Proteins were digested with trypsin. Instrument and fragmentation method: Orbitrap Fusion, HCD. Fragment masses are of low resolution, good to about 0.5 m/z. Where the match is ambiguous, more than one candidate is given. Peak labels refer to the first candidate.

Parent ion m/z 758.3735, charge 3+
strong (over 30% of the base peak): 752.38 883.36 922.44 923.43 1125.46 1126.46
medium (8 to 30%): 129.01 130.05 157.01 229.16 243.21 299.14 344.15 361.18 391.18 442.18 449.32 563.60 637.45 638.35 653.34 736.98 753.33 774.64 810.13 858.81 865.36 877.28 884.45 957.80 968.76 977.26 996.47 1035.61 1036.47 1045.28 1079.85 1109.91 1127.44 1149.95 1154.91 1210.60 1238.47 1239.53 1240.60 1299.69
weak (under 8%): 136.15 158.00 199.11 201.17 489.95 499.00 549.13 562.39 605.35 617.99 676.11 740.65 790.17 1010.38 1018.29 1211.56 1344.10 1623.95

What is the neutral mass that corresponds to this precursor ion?
2272.099 Da, found by subtracting 1.00728 from the m/z and multiplying the difference by 3.

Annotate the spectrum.
a1+ (129.01), immonium Y (136.15), y1-H2O+ (157.01), y2-NH3+ (344.15), y2+ (361.18), b3+ (391.18), b7++ (442.18), b8++ (499.00), b9++ (563.60), y4+ (637.45), b5+ (653.34), y5+ (752.38), y6+ or b7-H2O+ (865.36), b7+ (883.36), b7+ iso1 (884.45), y7+ (922.44), y7+ iso1 (923.43), b8+ (996.47), y8+ (1035.61), y8+ iso1 (1036.47), b9+ (1125.46), b9+ iso1 (1126.46), b10+ (1238.47), b10+ iso1 (1239.53)

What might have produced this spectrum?
RAYMMDDLELIGLDYLWR, 99%

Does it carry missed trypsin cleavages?
1, C-terminal to R1.

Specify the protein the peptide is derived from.
Ubiquitin carboxyl-terminal hydrolase 9X (Usp9x, P70398), residues 759 to 776.

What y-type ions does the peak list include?
y2, y4, y5, y7 and y8.

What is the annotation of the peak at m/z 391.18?
mz=391.18; ion=b3+; description=the first 3 residues (RAY), charge 1+